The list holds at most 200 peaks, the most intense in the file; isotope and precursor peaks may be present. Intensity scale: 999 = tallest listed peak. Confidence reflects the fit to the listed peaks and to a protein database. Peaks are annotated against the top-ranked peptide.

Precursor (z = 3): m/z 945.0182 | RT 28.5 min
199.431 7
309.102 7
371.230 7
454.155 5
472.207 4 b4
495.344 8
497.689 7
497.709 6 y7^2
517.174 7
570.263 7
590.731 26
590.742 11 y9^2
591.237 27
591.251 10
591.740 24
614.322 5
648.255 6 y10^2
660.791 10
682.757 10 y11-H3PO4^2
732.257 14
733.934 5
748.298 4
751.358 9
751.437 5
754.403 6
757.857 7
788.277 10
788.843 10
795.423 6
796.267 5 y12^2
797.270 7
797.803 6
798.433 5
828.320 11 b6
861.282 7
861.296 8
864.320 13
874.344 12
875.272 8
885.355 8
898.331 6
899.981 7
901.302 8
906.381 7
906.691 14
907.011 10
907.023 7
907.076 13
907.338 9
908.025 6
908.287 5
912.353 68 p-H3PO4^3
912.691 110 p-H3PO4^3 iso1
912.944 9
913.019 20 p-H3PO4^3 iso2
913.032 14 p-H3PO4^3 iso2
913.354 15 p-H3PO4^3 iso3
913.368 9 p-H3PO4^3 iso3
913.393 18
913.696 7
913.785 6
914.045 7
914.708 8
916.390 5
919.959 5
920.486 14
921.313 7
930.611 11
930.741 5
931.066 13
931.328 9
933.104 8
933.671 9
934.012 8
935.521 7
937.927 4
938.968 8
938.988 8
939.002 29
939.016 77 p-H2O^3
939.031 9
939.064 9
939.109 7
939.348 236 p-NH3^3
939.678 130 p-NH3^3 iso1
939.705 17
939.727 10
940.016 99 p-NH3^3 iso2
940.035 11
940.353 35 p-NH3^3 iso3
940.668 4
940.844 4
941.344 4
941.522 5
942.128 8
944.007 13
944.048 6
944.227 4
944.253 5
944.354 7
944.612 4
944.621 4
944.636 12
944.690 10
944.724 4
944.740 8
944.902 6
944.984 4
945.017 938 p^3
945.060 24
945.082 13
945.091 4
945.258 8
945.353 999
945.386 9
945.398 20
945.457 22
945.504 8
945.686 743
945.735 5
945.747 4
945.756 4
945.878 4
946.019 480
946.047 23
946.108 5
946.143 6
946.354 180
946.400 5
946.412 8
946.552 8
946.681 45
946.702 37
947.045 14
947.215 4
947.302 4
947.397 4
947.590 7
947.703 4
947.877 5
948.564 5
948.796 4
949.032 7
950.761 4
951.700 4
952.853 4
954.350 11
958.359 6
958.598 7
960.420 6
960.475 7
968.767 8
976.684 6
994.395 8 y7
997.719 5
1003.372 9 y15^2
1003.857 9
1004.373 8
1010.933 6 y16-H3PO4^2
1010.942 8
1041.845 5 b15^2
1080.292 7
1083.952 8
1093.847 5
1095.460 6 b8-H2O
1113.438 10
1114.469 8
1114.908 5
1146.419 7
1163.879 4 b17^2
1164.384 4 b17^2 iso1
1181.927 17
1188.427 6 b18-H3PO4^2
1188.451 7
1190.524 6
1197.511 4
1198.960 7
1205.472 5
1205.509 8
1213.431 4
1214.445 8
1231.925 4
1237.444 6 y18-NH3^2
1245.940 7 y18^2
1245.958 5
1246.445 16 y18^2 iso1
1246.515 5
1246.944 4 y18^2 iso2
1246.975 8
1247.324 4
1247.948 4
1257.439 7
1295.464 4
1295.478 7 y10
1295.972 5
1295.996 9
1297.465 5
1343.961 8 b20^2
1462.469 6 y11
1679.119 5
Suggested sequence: ENVEY[Phospho]IEREES[Phospho]DGEY[Phospho]DEFGRK - possible, 45%

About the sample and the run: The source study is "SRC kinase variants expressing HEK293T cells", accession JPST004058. Source species: Homo sapiens. Experimental condition: strain: HEK293T; material: cell lysate; extract: TiO2 phosphopeptide enrichment. Proteins were cut into peptides with trypsin.